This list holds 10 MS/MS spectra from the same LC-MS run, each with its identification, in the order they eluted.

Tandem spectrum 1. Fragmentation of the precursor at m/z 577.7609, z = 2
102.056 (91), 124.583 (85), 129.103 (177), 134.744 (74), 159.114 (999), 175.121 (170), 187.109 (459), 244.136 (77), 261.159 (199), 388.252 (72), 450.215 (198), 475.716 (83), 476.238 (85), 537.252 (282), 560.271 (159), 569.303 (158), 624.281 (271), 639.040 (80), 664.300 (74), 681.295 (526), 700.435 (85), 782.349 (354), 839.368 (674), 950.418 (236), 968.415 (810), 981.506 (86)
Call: SVEGTGSSSMGR
Estimated probability: 99%
Fragment assignments: Imm-E at 102.056, a2 at 159.114, y1 at 175.121, b2 at 187.109, y4 at 450.215, y5 at 537.252, y6 at 624.281, y7 at 681.295, y8 at 782.349, y9 at 839.368, y10-H2O at 950.418, y10 at 968.415

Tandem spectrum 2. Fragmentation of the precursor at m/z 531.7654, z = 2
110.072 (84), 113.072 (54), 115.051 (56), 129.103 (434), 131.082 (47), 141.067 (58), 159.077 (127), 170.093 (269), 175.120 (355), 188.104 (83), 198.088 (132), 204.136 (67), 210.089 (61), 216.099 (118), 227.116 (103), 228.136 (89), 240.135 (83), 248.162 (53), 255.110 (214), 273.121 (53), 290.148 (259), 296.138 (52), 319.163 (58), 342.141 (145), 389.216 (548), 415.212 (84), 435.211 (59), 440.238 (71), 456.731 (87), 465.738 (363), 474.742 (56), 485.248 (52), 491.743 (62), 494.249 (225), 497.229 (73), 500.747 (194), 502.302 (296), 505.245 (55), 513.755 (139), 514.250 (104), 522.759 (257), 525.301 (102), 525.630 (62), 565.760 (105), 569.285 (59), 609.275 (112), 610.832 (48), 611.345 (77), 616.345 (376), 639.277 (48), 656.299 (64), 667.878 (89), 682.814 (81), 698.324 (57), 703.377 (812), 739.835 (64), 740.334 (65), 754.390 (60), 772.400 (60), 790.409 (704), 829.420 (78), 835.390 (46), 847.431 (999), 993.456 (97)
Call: GGTGSSNIVDR
Estimated probability: 99%
Fragment assignments: b2 at 115.051, int. GT-CO at 131.082, int. GT-H2O at 141.067, int. GT at 159.077, y1 at 175.120, a3 at 188.104, b3-H2O at 198.088, b3 at 216.099, b4-H2O at 255.110, b4 at 273.121, y2 at 290.148, b5-H2O at 342.141, y3 at 389.216, y8-H2O(2+) at 415.212, y9-H2O(2+) at 465.738, y9(2+) at 474.742, y10-H2O(2+) at 494.249, y4 at 502.302, prec-H2O(2+) at 522.759, y5 at 616.345, b8-H2O at 656.299, y6 at 703.377, y7-H2O at 772.400, y7 at 790.409, y8-H2O at 829.420, y8 at 847.431
Probably mixed in: LNFSHGTHEEHGAR/3 at m/z 531.25, with b2 at 228.136, y4 at 440.238, y5 at 569.285, y6 at 698.324, y7 at 835.390, y9 at 993.456

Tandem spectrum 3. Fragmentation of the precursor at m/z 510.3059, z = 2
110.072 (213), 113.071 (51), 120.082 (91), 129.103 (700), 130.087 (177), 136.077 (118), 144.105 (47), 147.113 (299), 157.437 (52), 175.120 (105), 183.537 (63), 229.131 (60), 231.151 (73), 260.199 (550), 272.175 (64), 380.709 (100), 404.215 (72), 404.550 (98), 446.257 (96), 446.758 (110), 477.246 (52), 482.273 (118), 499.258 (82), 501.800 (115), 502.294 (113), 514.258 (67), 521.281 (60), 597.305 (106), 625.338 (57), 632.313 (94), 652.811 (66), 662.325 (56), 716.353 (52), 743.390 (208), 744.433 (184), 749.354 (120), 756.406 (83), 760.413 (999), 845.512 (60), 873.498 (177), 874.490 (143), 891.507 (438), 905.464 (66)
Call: KFNRVDLK
Estimated probability: 95%
Fragment assignments: Imm-F at 120.082, y1-H2O at 129.103, y1-NH3 at 130.087, y1 at 147.113, y2 at 260.199, b6(2+) at 380.709, y7(2+) at 446.257, y7(2+) iso1 at 446.758, b6-NH3 at 743.390, y6 at 744.433, b6 at 760.413, b7 at 873.498, y7 at 891.507

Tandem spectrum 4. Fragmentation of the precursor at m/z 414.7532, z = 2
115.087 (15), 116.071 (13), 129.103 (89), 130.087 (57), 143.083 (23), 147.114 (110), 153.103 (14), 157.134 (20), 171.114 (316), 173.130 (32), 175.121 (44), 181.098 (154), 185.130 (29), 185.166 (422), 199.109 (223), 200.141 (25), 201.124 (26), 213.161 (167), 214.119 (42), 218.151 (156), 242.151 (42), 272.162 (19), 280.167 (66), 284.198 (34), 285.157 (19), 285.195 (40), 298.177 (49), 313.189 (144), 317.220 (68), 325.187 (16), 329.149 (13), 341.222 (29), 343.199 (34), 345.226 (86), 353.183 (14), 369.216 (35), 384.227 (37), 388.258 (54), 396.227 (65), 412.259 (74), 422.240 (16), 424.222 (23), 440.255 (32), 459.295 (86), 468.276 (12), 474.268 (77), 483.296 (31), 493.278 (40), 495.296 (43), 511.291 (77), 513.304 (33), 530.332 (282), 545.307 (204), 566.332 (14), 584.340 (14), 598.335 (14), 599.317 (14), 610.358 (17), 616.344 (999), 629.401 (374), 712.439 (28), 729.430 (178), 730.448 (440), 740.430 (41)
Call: VLAAEGIR
Estimated probability: 99%
Fragment assignments: y1 at 175.121, a2 at 185.166, b2 at 213.161, b3 at 284.198, int. AAEG at 329.149, y3 at 345.226, y4 at 474.268, y5 at 545.307, y6-H2O at 598.335, y6-NH3 at 599.317, y6 at 616.344, y7 at 729.430

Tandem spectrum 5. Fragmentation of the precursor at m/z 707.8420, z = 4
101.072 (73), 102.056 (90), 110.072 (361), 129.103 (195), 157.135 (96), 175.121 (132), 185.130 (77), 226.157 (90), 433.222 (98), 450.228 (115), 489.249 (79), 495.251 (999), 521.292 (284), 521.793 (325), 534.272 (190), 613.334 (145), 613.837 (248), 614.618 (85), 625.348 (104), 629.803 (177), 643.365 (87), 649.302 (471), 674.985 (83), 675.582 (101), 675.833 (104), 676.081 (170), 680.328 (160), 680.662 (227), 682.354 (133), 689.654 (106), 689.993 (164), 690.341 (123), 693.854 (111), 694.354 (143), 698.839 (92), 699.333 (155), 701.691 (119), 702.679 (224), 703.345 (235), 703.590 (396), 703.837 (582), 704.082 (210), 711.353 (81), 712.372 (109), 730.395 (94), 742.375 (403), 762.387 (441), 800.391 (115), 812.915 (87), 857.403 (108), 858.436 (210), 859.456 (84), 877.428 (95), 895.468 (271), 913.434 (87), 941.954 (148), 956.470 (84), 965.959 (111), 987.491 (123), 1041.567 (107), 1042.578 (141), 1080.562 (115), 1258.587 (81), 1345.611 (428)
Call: EFRPLSQEQDDPKNTSGHLDEMVR
Estimated probability: 99%
Fragment assignments: Imm-Q at 101.072, a1 at 102.056, Imm-H at 110.072, y1 at 175.121, int. PK at 226.157, b3 at 433.222, y7(2+) at 450.228, y13(3+) at 495.251, y4 at 534.272, y16(3+) at 614.618, b5-H2O at 625.348, y11(2+) at 629.803, b5 at 643.365, y5 at 649.302, y23(4+) at 675.582, y23(4+) iso1 at 675.833, y23(4+) iso2 at 676.081, b18(3+) at 689.654, b18(3+) iso1 at 689.993, y12(2+) at 693.854, y12(2+) iso1 at 694.354, prec-H2O(4+) at 703.345, prec-NH3(4+) at 703.590, prec-NH3(4+) iso1 at 703.837, prec-NH3(4+) iso2 at 704.082, b6-H2O at 712.372, b6 at 730.395, y13(2+) at 742.375, y6 at 762.387, y15(2+) at 857.403, b7 at 858.436, y8 at 956.470, b8 at 987.491, y11 at 1258.587, b11 at 1345.611

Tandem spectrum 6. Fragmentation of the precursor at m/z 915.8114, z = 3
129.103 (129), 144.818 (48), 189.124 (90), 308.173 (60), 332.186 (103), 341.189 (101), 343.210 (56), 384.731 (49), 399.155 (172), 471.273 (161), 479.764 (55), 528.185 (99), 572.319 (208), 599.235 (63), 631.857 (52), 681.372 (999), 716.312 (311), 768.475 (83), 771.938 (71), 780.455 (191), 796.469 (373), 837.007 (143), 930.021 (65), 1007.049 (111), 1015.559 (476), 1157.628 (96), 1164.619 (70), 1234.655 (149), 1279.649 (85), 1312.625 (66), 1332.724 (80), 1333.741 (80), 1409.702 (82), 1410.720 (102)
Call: LRGVEQLPPAEAAKVIGEGNPGEDEAV
Estimated probability: 90%
Fragment assignments: y2 at 189.124, int. PGED at 399.155, int. PGEDEA at 599.235, y7 at 716.312, a7 at 768.475, b15-NH3(2+) at 771.938, b15(2+) at 780.455, b7 at 796.469, b16(2+) at 837.007, b18(2+) at 930.021, b20-NH3(2+) at 1007.049, b20(2+) at 1015.559, b13 at 1332.724

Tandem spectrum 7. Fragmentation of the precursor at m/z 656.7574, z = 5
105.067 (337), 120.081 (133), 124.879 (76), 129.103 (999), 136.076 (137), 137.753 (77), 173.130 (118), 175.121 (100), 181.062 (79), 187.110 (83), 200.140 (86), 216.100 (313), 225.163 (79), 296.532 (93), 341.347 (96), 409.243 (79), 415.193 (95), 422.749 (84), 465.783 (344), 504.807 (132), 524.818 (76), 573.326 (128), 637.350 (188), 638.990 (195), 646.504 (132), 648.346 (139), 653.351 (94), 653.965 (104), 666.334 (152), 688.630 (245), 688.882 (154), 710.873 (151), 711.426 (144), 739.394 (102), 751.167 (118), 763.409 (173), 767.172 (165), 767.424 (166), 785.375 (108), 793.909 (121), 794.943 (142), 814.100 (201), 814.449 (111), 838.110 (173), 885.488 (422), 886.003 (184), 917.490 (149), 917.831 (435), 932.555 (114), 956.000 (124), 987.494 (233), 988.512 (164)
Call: SQSVKPPELVIKPVQNDM[+15.9949]EVDIPEFLRR
Estimated probability: 90%
Fragment assignments: Imm-F at 120.081, y1 at 175.121, b2 at 216.100, y6(2+) at 409.243, y7(2+) at 465.783, y10(2+) at 637.350, prec-NH3(5+) at 653.351, y11(2+) at 710.873, y23(3+) at 917.490, y23(3+) iso1 at 917.831, y16(2+) at 987.494

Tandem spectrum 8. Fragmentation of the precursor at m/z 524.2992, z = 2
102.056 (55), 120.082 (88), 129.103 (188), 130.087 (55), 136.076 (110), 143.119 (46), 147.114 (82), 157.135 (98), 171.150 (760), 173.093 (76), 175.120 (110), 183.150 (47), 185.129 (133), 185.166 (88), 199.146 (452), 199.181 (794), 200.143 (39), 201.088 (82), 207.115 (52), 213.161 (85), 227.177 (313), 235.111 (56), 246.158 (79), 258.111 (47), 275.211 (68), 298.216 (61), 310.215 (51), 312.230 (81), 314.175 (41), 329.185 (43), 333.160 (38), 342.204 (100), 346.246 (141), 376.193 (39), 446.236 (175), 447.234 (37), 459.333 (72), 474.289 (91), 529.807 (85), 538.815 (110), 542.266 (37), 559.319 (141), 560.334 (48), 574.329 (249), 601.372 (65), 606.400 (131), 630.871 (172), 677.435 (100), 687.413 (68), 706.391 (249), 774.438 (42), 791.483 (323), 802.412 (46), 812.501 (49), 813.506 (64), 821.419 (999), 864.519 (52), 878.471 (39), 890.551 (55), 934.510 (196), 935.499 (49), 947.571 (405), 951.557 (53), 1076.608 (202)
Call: IIDFLAEAR
Estimated probability: 99%
Fragment assignments: Imm-E at 102.056, Imm-F at 120.082, y1 at 175.120, a2 at 199.181, b2 at 227.177, y2 at 246.158, int. LAE at 314.175, b3 at 342.204, y4 at 446.236, y5 at 559.319, y6 at 706.391, y7 at 821.419, y8 at 934.510
Probably mixed in: VVILAEGVNAFIAKK/3 at m/z 524.66, with y1 at 147.114, b2 at 199.146, y2 at 275.211, b3 at 312.230, y3 at 346.246, y4 at 459.333, y5 at 606.400, y6 at 677.435, y7 at 791.483, y8 at 890.551, y9 at 947.571, y10 at 1076.608

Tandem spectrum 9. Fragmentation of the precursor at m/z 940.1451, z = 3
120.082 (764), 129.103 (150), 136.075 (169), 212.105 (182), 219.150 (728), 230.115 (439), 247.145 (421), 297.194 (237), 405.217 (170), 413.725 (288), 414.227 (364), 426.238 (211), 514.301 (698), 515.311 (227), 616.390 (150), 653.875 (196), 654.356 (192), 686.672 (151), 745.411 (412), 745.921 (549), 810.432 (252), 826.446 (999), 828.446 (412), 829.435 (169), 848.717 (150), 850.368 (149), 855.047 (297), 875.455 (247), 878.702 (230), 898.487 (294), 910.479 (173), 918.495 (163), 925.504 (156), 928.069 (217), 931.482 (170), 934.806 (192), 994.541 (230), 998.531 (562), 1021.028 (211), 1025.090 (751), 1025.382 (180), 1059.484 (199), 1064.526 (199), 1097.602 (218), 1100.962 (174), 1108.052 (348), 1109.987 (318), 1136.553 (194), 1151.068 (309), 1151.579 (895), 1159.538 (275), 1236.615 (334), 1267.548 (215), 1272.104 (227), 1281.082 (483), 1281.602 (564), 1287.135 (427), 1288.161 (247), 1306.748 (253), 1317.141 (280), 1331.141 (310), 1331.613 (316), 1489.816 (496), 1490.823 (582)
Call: FVTGISSSYGASGDPSPLTALGVYRGMK
Estimated probability: 90%
Fragment assignments: Imm-F at 120.082, y1-H2O at 129.103, Imm-Y at 136.075, a2 at 219.150, b2 at 247.145, b4 at 405.217, y14(2+) at 745.411, y7 at 810.432, y18(2+) at 910.479, y9 at 994.541, y23(2+) at 1151.068, y14 at 1489.816, y14 iso1 at 1490.823
Probably mixed in: AGTLTQTLMGEAEHSADRLSMDENVVTAPSQPQAAK/4 at m/z 939.46, with b3 at 230.115, y5 at 514.301, y8 at 826.446, y10 at 998.531, y11 at 1097.602

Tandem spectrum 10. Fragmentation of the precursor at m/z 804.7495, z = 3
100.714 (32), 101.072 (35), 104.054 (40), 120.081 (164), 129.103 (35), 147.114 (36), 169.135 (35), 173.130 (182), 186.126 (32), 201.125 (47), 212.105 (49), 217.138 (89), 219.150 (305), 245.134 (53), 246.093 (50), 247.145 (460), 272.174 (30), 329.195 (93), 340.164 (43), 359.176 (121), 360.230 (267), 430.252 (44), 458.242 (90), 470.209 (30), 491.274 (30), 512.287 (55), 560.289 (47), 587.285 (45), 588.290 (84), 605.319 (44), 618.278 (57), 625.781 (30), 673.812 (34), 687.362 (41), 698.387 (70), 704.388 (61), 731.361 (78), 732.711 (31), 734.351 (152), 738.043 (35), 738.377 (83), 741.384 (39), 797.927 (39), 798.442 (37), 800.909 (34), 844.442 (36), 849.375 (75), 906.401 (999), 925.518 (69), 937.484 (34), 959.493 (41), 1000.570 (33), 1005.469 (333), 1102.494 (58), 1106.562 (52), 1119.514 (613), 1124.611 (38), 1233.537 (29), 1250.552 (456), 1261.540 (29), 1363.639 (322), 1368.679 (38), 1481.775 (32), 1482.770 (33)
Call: SIPNQFMIIDEAQNLSVHEVK
Estimated probability: 90%
Fragment assignments: Imm-Q at 101.072, Imm-M at 104.054, Imm-F at 120.081, y1-H2O at 129.103, y1 at 147.114, a2 at 173.130, b2 at 201.125, y4 at 512.287, b6 at 687.362, y6 at 698.387, y19(3+) at 738.043, y19(3+) iso1 at 738.377, y13(2+) at 741.384, y14(2+) at 797.927, y8 at 925.518, y19(2+) at 1106.562, y10 at 1124.611, y12 at 1368.679, y13 at 1481.775, y13 iso1 at 1482.770
Probably mixed in: FVLMNVGDFEEGPR/2 at m/z 805.39, with b2 at 247.145, y2 at 272.174, y3 at 329.195, b3 at 360.230, b4 at 491.274, y5 at 587.285, b5 at 605.319, b6 at 704.388, y6 at 734.351, y7 at 849.375, y8 at 906.401, y9 at 1005.469, y10 at 1119.514, y11 at 1250.552, y12 at 1363.639

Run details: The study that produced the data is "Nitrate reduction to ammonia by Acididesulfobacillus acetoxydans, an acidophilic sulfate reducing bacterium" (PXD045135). Taxon: Acididesulfobacillus acetoxydans. Peptides were produced with trypsin as the protease. The measurements used Orbitrap Exploris 480 as the mass spectrometer and HCD for fragmentation.